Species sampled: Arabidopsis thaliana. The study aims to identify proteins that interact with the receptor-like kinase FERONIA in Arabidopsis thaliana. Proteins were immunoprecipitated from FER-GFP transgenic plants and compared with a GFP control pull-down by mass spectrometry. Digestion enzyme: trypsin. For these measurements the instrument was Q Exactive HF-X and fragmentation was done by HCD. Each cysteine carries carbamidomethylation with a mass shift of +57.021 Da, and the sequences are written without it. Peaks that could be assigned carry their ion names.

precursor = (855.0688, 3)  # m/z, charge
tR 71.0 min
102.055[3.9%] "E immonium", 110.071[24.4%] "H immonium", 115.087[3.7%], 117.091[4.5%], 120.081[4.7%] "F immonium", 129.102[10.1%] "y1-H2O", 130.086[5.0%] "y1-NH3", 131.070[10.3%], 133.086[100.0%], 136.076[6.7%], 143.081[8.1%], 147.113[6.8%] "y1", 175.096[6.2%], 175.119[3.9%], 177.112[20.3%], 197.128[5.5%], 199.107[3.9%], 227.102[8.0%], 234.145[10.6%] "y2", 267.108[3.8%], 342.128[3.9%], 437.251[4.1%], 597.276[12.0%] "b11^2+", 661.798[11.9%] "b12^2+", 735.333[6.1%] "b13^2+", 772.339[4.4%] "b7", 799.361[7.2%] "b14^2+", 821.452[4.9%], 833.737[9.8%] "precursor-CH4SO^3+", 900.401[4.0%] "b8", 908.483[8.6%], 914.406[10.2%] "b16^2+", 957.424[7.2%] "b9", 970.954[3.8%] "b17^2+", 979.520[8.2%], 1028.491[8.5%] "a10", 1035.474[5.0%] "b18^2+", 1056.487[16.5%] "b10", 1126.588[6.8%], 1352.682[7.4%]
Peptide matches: {"RGNPMSEQGVHEFQTEIEM(ox)LSK": 0.99}
Theoretical neutral mass: 2562.1843 Da; Backbone bonds with an ion: 13 of 21; Order not shown by the fragments: R1-E7, T15-E16, M19-L20